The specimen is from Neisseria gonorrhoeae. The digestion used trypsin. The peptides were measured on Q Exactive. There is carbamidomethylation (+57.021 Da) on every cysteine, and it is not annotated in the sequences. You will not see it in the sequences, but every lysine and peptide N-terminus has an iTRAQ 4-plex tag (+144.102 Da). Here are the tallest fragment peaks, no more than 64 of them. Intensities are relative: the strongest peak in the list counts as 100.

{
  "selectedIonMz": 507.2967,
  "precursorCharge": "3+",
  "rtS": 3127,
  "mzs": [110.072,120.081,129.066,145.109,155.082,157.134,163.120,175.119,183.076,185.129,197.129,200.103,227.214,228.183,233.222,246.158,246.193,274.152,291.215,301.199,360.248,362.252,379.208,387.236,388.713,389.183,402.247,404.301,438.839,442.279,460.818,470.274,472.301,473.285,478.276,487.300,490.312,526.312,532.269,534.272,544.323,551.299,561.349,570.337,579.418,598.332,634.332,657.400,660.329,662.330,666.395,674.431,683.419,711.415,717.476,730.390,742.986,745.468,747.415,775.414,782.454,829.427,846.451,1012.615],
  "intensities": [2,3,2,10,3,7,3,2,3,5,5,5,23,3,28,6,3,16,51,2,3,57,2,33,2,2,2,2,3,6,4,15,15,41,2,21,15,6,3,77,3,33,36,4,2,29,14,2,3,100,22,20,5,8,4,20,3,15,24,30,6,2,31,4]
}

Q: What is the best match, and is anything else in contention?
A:
* EIM[+15.9949]QIALAQAK - 99%

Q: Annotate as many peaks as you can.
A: 145.109 -> cleaved tag, 157.134 -> int(IA-CO), 185.129 -> int(IA), 200.103 -> int(AQ), 246.158 -> a1+, 274.152 -> b1+, 291.215 -> y1+, 362.252 -> y2+, 387.236 -> b2+, 389.183 -> int(IM[+15.9949]Q), 470.274 -> b3-CH4SO+, 472.301 -> y3-H2O+, 473.285 -> y3-NH3+, 490.312 -> y3+, 534.272 -> b3+, 544.323 -> y4-NH3+, 561.349 -> y4+, 598.332 -> b4-CH4SO+, 634.332 -> a4+, 657.400 -> y5-NH3+, 662.330 -> b4+, 674.431 -> y5+, 711.415 -> b5-CH4SO+, 745.468 -> y6+, 747.415 -> a5+, 775.414 -> b5+, 782.454 -> b6-CH4SO+, 829.427 -> b6-NH3+, 846.451 -> b6+

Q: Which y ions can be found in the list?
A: y1, y2, y3, y4, y5 and y6.